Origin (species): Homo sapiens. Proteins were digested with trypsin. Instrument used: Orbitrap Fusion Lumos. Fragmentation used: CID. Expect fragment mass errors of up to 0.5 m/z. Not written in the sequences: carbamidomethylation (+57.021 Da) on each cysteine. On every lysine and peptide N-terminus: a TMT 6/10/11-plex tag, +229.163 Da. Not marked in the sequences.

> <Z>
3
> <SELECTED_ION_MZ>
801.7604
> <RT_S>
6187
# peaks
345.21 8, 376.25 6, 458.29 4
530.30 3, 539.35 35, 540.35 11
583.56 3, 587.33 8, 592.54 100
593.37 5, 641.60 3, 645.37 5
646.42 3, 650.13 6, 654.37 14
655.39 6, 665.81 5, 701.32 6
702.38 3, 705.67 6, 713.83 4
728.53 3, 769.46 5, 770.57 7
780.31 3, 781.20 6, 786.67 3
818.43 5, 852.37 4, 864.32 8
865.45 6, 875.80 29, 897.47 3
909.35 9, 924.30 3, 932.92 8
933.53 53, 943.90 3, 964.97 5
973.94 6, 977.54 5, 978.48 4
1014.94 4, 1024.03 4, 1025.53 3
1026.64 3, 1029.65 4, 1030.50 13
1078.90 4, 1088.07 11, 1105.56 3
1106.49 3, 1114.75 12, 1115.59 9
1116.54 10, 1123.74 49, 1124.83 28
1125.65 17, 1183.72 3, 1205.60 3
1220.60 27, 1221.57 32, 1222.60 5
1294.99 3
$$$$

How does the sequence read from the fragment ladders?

From precursor m/z 801.7604 and charge 3+, the neutral mass comes to 2402.259 Da.

y ladder, starting at 19.018 for water plus a proton, read from the C-terminus:
y1 376.25: +357.23 = K(+229.16)
y2 539.35: +163.10 = Y
y3 654.37: +115.02 = D
y4 769.46: +115.09 = D
y6 1183.72: +414.26 = a gap, perhaps G + K(+229.16)
From the final y ion to the whole peptide (MH+): 1219.55 = a stretch of undetermined residues

From a start of one proton (1.007), the b ions read from the N-terminal end:
b1 345.21: +344.20 = D with the terminal +229.16
b2 458.29: +113.08 = L/I
b3 587.33: +129.04 = E
b4 701.32: +113.99 = N
b5 864.32: +163.00 = Y
b6 977.54: +113.22 = L/I
b7 1105.56: +128.02 = Q
b8 1220.60: +115.04 = D

These steps get as far as DLENYLQD{414.26}DDYK, leaving the gaps open. L is written for L/I.

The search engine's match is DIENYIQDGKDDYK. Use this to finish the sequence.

The gap of 414.26 is GK(+229.16), calculated 414.279.
Calculated mass 2402.257 Da; observed 2402.259 Da.

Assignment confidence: secure
Assignments:
592.54 y6++
539.35 y2
875.80 b11++
1220.60 b8
654.37 y3
1030.50 y13++
540.35 y2 M+1
909.35 y11++
345.21 b1
932.92 b12++
864.32 b5
587.33 b3
770.57 y9++
376.25 y1
655.39 y3 M+1
701.32 b4
865.45 b5 M+1
977.54 b6
769.46 y4
458.29 b2
713.83 y8++
1105.56 b7
702.38 b4 M+1
1106.49 b7 M+1
1183.72 y6